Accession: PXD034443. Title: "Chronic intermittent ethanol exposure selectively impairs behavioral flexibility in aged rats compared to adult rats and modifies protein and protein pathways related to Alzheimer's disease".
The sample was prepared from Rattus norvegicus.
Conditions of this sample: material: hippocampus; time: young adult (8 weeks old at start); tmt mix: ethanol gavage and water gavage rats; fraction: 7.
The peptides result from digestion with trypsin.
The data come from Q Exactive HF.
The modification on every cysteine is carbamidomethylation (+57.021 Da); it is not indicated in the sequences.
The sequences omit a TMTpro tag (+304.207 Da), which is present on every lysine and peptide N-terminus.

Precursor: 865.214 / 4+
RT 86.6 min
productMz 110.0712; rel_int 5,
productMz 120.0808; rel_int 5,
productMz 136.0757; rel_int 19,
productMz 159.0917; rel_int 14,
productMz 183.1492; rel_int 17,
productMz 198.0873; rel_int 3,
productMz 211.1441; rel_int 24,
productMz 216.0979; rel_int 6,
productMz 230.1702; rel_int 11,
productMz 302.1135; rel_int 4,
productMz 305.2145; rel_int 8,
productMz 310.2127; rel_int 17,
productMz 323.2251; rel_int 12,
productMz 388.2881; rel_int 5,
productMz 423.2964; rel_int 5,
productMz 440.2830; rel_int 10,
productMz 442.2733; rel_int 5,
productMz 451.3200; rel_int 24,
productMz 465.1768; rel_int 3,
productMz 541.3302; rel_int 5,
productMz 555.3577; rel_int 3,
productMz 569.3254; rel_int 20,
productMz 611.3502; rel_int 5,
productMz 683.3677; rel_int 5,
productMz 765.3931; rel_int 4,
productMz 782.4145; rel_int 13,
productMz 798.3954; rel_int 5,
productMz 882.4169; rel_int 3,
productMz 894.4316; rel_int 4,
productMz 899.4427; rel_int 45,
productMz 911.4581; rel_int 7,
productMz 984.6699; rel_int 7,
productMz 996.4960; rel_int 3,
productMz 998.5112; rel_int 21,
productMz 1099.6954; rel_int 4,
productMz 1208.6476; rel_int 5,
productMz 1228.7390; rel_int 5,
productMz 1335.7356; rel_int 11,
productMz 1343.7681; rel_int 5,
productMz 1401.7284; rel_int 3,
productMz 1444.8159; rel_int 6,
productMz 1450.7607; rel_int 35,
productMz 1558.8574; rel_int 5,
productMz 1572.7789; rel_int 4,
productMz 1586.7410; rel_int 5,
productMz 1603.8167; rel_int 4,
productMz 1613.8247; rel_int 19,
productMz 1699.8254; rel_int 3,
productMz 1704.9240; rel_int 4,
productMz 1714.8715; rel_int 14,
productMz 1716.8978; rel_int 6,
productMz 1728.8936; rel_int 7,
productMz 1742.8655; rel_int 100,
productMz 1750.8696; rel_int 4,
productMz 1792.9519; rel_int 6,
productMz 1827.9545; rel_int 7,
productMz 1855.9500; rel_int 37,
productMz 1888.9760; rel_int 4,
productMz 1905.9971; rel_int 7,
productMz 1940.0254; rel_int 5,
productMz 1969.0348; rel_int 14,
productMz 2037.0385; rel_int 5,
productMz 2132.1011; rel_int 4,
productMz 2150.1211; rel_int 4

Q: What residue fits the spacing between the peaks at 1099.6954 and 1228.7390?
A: A gap of 129.0436 fits glutamate (E), residue mass 129.0426.

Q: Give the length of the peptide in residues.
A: It has 22 residues.

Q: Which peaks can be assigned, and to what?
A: 451.3200 (y1 +K) | 984.6699 (y3 +TK) | 1099.6954 (y4 +D) | 1228.7390 (y5 +E) | 1343.7681 (y6 +D) | 1444.8159 (y7 +T) | 1558.8574 (y8 +N) | 1792.9519 (y10 +SF) | 569.3254 (b2 +TY) | 683.3677 (b3 +N) | 899.4427 (b5 +TD) | 998.5112 (b6 +V) | 1208.6476 (b8 +PL) | 1888.9760 (y11-18) | 882.4169 (b5-17) | 541.3302 (a2) | 310.2127 (int(VPL)) | 423.2964 (int(PLVL)) | 120.0808 (imm(F)) | 136.0757 (imm(Y)) | 305.2145 (intact tag)

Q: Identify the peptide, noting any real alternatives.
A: TYNTDVPLVLMNSFNTDEDTKK - 0.99

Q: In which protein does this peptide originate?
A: UTP--glucose-1-phosphate uridylyltransferase (Ugp2, A0A9K3Y8H8), residues 152 to 173.

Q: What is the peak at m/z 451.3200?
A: m/z 451.3200 = y1; the last residue (K), charge 1+.

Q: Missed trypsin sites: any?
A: 1; cleavage was missed after K21.

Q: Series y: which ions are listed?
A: y1, y3, y4, y5, y6, y7, y8 and y10.